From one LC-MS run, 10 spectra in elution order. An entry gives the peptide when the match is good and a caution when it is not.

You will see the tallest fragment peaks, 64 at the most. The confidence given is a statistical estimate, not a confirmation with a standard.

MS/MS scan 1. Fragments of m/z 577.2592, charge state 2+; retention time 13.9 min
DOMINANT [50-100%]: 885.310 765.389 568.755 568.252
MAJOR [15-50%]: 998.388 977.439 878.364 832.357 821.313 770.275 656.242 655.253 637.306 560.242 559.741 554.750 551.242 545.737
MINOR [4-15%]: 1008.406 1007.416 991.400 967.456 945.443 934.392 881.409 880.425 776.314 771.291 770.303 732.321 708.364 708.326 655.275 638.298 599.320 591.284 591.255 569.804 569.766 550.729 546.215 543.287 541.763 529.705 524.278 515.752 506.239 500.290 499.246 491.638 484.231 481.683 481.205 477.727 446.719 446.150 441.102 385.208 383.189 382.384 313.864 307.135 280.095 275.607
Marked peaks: y5 (708.364), y6 (765.389), y7 (880.425), y8 (967.456), y8++ (484.231), b4 (446.150), b7 (878.364), b8 (1007.416), y4-H2O (543.287), prec-H2O++ (568.252), prec-NH3++ (568.755)
ID: (cam)-ESDGFREEK (tentative); or E(cam)SDGFREEK (speculative)
The fragments leave the site open.

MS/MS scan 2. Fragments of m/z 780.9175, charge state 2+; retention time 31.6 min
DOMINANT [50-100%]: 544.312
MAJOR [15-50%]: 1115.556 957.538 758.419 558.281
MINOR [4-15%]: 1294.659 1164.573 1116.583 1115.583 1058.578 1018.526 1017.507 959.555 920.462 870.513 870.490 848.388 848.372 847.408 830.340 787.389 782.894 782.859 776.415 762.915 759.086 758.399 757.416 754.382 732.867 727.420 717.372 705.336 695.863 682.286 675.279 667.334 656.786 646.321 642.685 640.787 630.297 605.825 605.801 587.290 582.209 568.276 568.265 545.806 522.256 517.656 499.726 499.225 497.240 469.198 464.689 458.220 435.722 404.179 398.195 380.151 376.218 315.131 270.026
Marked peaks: y4 (376.218), y6 (544.312), y8 (757.416), y9 (870.513), y10 (957.538), y11 (1058.578), y15++ (695.863), b11 (1017.507)
ID: AVGSSTTSINVPAAASK (good)

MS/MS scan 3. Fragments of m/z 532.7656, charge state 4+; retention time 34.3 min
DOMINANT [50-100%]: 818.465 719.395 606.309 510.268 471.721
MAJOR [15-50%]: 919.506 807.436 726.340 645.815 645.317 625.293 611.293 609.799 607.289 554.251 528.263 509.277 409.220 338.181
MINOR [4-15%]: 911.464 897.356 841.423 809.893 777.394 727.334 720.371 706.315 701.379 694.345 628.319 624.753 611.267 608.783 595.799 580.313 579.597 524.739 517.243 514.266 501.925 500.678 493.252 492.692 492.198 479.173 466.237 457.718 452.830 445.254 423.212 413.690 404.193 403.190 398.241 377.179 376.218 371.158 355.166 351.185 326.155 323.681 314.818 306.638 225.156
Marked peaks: y2 (338.181), y3 (409.220), y4 (510.268), y5 (625.293), y6 (726.340), y12+++ (493.252), b3 (423.212), b4 (554.251), b5++ (326.155), b7++ (471.721), b7+++ (314.818), b8++ (528.263), b9++ (609.799), b10++ (645.317), b12+++ (501.925), b13++ (809.893), y5-H2O (607.289), y6-NH3++ (355.166), b10++ iso1 (645.815)
ID: RHEMPPH(cam)IYAITDTAYR (tentative)

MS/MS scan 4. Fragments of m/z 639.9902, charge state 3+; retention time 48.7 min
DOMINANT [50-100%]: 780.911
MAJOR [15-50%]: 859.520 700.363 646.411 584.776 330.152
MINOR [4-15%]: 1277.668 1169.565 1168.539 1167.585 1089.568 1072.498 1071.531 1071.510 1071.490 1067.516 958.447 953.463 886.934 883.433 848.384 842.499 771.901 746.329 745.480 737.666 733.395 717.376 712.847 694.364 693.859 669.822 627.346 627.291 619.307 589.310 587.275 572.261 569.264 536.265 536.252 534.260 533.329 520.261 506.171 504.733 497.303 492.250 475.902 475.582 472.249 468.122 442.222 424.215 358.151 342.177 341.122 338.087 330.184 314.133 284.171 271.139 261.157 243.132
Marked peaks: y2 (284.171), y4 (472.249), y5 (587.275), y6 (700.363), y7++ (424.215), y13++ (780.911), b2 (358.151), b7 (958.447), b8 (1071.531), b8++ (536.265), y5-H2O (569.264), y6-NH3++ (342.177), y13-H2O++ (771.901), b2-NH3 (341.122), a2 (330.152)
ID: (cam)-NWPSRPYLFLDSTHK (tentative)

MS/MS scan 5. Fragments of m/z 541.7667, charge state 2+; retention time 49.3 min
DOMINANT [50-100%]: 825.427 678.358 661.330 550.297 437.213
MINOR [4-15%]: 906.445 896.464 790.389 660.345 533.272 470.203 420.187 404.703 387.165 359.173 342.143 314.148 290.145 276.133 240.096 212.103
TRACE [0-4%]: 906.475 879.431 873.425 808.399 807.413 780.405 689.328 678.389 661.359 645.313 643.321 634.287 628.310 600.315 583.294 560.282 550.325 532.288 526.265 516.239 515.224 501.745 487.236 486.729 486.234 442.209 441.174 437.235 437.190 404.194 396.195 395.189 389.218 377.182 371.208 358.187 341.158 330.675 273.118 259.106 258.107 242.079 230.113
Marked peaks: y2 (290.145), y3 (437.213), y4 (550.297), y5 (678.358), y6 (825.427), y7 (896.464), b2 (258.107), y2-NH3 (273.118), y3-NH3 (420.187), y4-H2O (532.288), y4-NH3 (533.272), y5-H2O (660.345), y5-NH3 (661.330), y5-H2O++ (330.675), y6-H2O (807.413), y6-NH3 (808.399), y6-NH3++ (404.703), y7-NH3 (879.431), b2-H2O (240.096), b3-H2O (387.165), b4-H2O (515.224), b5-H2O (628.310), a2 (230.113), a3 (377.182), int FQ (276.133), int FQL (389.218)
ID: (cam)-EAFQLFDR (fair); or E(cam)AFQLFDR (speculative)
The fragments leave the site open.

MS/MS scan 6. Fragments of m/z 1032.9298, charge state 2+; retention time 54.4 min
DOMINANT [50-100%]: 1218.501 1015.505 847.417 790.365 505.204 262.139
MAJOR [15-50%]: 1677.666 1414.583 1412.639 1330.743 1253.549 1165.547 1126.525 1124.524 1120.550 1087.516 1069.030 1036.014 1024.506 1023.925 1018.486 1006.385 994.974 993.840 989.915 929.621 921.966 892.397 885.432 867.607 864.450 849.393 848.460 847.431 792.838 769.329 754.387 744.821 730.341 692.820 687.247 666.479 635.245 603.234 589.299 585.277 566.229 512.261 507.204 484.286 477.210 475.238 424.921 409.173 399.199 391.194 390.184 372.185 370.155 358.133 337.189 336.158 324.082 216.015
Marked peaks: y2 (262.139), y9 (1124.524), y10 (1253.549), b3 (358.133), b4 (505.204), y3-H2O (372.185), y7-H2O (892.397), b5-NH3 (635.245), a4 (477.210), prec-H2O++ (1023.925)
ID: (cam)-GNEFFC(cam)EVDEDYIQDK (tentative)

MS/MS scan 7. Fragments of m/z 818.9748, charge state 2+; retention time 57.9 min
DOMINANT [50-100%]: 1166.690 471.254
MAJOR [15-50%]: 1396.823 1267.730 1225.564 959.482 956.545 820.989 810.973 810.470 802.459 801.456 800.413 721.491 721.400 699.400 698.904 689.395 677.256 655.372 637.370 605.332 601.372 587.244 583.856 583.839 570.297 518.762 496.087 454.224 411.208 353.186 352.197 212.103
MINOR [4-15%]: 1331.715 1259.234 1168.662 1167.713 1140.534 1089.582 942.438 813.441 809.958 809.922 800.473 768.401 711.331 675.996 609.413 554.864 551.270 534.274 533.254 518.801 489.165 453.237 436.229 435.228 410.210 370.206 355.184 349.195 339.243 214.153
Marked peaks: y5 (601.372), y7 (800.473), y9 (956.545), y11 (1166.690), y11++ (583.856), y12 (1267.730), b3 (370.206), b4 (471.254), y6-NH3 (655.372), y13-H2O++ (689.395), b3-H2O (352.197), b3-NH3 (353.186), b4-NH3 (454.224), b7-NH3 (721.400), b13-H2O (1331.715), a2 (214.153), prec-H2O++ (809.958), prec-NH3++ (810.470), prec-NH3++ iso1 (810.973)
ID: QLQTPIGVQAEALLR (fair)

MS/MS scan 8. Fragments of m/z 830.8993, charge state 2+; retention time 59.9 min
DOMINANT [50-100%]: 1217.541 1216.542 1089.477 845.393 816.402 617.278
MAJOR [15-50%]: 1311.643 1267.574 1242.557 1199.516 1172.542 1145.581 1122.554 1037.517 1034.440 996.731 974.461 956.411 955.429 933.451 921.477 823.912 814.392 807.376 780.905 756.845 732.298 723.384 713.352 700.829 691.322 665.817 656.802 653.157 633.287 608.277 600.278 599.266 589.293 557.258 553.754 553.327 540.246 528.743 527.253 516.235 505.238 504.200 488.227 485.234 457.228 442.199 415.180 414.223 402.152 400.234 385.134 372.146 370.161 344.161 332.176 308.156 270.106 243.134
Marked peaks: y3 (332.176), y7 (816.402), y10 (1145.581), b4 (415.180), b5 (516.235), b6 (617.278), b7 (732.298), b8 (845.393), b11 (1216.542), y2-H2O (243.134), b6-H2O (599.266), b9-H2O (955.429), b9-NH3 (956.411), b11-NH3 (1199.516), int LQDQ (485.234), b11 iso1 (1217.541)
ID: LDGETTDLQDQIAEL (firm)

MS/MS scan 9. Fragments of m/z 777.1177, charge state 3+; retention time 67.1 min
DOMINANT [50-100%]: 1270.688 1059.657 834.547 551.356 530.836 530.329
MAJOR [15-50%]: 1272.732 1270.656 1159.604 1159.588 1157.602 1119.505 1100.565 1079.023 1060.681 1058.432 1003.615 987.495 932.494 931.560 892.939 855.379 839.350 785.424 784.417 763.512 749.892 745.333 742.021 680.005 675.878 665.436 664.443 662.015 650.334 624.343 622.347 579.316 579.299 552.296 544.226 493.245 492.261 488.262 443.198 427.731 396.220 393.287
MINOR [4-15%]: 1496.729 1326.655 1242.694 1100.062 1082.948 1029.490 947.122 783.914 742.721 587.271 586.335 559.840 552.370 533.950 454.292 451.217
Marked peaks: no assignments
ID: unknown

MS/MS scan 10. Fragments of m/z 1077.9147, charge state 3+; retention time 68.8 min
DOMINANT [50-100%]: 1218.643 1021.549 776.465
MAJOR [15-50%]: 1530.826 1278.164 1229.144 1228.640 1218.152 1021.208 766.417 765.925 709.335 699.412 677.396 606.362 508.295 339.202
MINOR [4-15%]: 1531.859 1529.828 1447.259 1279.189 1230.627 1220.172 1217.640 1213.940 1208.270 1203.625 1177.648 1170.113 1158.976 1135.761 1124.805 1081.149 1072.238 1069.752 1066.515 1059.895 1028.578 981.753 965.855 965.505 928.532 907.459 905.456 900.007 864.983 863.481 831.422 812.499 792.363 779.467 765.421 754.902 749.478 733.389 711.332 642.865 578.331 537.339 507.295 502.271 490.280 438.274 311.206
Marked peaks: no assignments
ID: unknown

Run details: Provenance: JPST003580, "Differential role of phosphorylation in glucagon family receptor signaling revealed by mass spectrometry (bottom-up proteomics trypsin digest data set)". The sample was prepared from Homo sapiens. The digestion used trypsin.